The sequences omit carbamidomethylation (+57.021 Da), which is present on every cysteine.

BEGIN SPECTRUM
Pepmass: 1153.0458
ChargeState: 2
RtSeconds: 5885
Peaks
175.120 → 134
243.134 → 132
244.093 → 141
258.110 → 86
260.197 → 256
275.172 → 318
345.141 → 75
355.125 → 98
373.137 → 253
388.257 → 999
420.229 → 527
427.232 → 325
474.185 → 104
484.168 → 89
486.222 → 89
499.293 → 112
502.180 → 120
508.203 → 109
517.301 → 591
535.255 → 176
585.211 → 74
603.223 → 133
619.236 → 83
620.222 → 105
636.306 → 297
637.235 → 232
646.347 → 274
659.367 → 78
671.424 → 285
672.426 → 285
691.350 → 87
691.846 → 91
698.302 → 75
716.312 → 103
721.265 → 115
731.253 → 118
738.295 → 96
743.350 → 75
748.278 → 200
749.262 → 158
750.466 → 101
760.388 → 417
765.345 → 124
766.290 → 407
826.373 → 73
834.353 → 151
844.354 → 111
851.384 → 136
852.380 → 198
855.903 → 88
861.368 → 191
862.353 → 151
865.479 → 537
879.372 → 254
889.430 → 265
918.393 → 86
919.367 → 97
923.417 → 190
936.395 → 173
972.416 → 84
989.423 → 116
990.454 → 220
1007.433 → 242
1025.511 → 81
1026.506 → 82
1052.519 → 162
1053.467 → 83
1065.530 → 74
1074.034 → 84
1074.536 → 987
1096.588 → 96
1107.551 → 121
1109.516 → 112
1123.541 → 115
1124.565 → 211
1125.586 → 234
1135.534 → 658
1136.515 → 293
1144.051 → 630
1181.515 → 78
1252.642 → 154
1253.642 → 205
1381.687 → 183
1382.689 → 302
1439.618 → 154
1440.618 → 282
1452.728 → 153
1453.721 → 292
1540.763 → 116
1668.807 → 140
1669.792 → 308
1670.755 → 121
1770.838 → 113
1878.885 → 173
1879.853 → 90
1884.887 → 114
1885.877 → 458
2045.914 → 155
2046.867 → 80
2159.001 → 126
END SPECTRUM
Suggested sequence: [+43.0058]-DIRPILDCVQEASETDCLK
Certainty: speculative
Observed mass: 2304.077 Da
Assignments:
* 260.197 = y_2
* 420.229 = y_3
* 535.255 = y_4
* 636.306 = y_5
* 691.846 = b_11(2+)
* 765.345 = y_6
* 852.380 = y_7
* 923.417 = y_8
* 1026.506 = b_8
* 1065.530 = y_18-NH3(2+)
* 1074.034 = y_18(2+)
* 1107.551 = b_9-H2O
* 1125.586 = b_9
* 1144.051 = parent-H2O(2+)
* 1253.642 = b_10
* 1382.689 = b_11
* 1439.618 = y_12
* 1453.721 = b_12
* 1540.763 = b_13
* 1669.792 = b_14
* 1770.838 = b_15
* 1885.877 = b_16
* 2045.914 = b_17
* 2159.001 = b_18

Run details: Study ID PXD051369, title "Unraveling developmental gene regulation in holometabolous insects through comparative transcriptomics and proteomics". Sample origin: Bombyx mori. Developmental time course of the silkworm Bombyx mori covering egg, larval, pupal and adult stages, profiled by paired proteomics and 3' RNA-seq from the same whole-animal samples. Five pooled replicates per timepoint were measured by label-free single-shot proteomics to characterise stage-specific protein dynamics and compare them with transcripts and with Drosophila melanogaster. Enzymatic digestion was performed using trypsin. Fragment spectra were generated by HCD and measured on Orbitrap Exploris 480.